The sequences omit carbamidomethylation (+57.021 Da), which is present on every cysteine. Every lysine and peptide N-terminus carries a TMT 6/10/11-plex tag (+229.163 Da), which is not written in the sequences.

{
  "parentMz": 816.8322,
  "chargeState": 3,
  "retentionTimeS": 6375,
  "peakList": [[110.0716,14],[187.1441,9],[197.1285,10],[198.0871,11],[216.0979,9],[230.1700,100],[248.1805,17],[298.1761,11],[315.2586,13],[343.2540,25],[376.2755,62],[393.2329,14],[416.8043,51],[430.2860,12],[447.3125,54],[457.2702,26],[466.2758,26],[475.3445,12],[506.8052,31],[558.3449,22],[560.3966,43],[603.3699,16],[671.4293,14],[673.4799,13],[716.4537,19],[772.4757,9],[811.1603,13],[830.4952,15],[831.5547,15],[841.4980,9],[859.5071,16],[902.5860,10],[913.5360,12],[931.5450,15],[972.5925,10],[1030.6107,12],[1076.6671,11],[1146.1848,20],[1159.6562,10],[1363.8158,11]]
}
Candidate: LSQLTSLLSSIEDKVK - 99%
Formula: C101[13C]12H197N22[15N]3O33
Precursor mass error: -2.9 ppm
Share of listed intensity explained: 49%
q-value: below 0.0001
From protein: Phosphatidylinositol 3,4,5-trisphosphate 5-phosphatase 1 (Inpp5d, Q9ES52)
Protein positions: 268-283
Taxon: Mus musculus
Precursor neutral mass: 2447.475 Da
Order not shown by the fragments: S9-I11, E12-D13
Explained peaks:
ion	m/z
intact tag	230.17
a1	315.26
b1	343.25
y1	376.28
y3^2	416.80
b2	430.29
y2	475.34
b3	558.34
b4	671.43
b5	772.48
precursor-17^3	811.16
y11-17^2	830.50
b6-18	841.50
b6	859.51
b7	972.59
y5	1076.67
y8	1363.82

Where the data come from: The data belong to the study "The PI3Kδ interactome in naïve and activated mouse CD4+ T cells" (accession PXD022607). Taxonomy: Mus musculus. Conditions of this sample: material: CD4+ T cell blasts; extract: streptavidin affinity purification; mixed: p110δ-AviTag vs control pull-down, unstimulated vs TCR-stimulated. Digestion was done with trypsin. Data were collected with HCD fragmentation on Q Exactive Plus.